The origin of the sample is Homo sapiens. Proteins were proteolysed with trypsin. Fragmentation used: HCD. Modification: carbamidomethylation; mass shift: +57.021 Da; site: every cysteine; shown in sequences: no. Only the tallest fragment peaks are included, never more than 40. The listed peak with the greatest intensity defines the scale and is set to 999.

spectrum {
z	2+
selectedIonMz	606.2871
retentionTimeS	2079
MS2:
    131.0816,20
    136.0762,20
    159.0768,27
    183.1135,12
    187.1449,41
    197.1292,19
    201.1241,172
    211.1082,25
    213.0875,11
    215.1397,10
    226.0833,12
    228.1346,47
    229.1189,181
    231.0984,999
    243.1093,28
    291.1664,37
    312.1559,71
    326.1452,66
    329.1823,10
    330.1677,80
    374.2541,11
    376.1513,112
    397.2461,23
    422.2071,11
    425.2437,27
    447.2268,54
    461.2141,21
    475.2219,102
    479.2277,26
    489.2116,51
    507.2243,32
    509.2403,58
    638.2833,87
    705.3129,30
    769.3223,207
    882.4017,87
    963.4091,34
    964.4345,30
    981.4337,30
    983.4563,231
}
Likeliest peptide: VQ(deam)TIMESMGSK - 99%
Formula: C49H86N12O19S2
Theoretical neutral mass: 1210.5574 Da
Explained intensity: 78%
Protein match: ATPase PAAT (PAAT, Q9H8K7)
Position in protein: 189-199
Taxon: Homo sapiens
Order taken from the database: V1-Q2, G9-K11
Ions assigned:
  291.1664 y3 +GSK
  422.2071 y4 +M
  509.2403 y5 +S
  638.2833 y6 +E
  769.3223 y7 +M
  882.4017 y8 +I
  983.4563 y9 +T
  229.1189 b2 +VQ(deam)
  330.1677 b3 +T
  211.1082 b2-H2O
  312.1559 b3-H2O
  425.2437 b4-H2O
  201.1241 a2
  187.1449 int TI-CO
  197.1292 int TI-H2O
  213.0875 int Q(deam)T-H2O
  215.1397 int TI
  231.0984 int Q(deam)T
  475.2219 int Q(deam)TIM